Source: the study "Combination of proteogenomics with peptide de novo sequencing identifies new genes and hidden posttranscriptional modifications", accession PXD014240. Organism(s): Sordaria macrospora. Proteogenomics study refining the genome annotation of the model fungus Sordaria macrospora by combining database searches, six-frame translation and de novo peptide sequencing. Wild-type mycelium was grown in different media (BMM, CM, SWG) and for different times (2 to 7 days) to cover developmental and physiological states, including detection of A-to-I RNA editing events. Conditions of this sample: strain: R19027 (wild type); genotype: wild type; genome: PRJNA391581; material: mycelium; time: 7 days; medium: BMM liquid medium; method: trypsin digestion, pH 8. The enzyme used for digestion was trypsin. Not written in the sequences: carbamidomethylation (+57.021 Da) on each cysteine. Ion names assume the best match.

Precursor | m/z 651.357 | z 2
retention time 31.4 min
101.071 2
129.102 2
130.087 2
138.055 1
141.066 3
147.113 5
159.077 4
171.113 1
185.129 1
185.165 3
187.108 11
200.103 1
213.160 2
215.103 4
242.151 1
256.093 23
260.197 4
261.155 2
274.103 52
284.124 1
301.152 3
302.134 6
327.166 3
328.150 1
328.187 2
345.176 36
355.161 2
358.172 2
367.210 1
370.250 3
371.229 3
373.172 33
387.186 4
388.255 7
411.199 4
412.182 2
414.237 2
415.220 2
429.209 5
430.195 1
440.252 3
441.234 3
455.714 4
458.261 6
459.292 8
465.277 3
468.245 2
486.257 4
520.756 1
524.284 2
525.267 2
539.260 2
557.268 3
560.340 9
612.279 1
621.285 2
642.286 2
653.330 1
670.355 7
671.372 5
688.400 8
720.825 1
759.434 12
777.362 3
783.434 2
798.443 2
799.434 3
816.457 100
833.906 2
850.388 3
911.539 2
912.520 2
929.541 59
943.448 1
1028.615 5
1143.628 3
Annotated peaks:
147.113	y1 +K
260.197	y2 +L
388.255	y3 +Q
459.292	y4 +A
560.340	y5 +T
688.400	y6 +Q
759.434	y7 +A
816.457	y8 +G
929.541	y9 +I
465.277	y9²⁺
1028.615	y10 +V
1143.628	y11 +D
159.077	b2 +AS
274.103	b3 +D
373.172	b4 +V
486.257	b5 +I
129.102	y1-H2O
130.087	y1-NH3
371.229	y3-NH3
671.372	y6-NH3
798.443	y8-H2O
799.434	y8-NH3
911.539	y9-H2O
912.520	y9-NH3
141.066	b2-H2O
256.093	b3-H2O
355.161	b4-H2O
468.245	b5-H2O
525.267	b6-H2O
345.176	a4
458.261	a5
171.113	IG internal
185.165	VI-CO internal
187.108	DV-CO internal
200.103	AQ internal
213.160	VI internal
215.103	DV internal
242.151	QL internal
284.124	SDV-H2O internal
301.152	AQT internal
302.134	SDV internal
328.187	DVI internal
358.172	GAQT internal
414.237	TAQL internal
415.220	SDVI internal
429.209	QTAQ internal
101.071	Imm-Q
ID: ASDVIGAQTAQLK, probability 99%
Matched intensity: 87%; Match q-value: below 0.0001; Protein match: Reticulon-like protein (SMACR_00989, A0A8S8ZN34); Species: Sordaria macrospora; Observed mass: 1300.699 Da